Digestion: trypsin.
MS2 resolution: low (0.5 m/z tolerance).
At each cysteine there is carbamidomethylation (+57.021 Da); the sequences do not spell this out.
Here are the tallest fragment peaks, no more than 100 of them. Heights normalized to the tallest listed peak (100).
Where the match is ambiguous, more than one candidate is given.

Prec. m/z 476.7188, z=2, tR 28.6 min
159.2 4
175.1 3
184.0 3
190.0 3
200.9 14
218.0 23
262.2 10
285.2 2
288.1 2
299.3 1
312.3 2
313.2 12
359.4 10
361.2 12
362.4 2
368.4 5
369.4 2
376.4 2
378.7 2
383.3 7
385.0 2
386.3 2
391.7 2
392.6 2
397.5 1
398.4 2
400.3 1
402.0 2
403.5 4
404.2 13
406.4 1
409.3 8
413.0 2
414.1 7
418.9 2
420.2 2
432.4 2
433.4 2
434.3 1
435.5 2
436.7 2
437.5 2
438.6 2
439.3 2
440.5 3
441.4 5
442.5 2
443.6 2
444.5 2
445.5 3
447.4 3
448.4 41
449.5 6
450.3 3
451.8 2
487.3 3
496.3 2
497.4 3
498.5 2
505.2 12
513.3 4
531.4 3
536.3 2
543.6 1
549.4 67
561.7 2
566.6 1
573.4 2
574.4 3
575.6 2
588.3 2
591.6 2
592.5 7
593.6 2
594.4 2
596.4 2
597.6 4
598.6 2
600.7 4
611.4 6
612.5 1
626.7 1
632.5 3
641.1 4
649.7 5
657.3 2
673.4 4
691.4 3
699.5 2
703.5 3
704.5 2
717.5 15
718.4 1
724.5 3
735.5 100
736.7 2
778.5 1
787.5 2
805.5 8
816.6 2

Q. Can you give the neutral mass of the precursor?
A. The m/z less the proton mass (1.00728), all multiplied by 2, is 951.423 Da.

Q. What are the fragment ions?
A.
159.2  Imm-W
218.0  b2+
262.2  y2+
359.4  y6-H2O++
361.2  y3+
404.2  b3+
448.4  y4+
449.5  y4+ isotope
487.3  b4-H2O+
505.2  b4+
531.4  y5-H2O+
549.4  y5+
691.4  b6+
717.5  y6-H2O+
735.5  y6+

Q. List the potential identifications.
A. GCWTSVSR, probability 99%

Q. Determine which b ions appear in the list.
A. b2, b3, b4 and b6.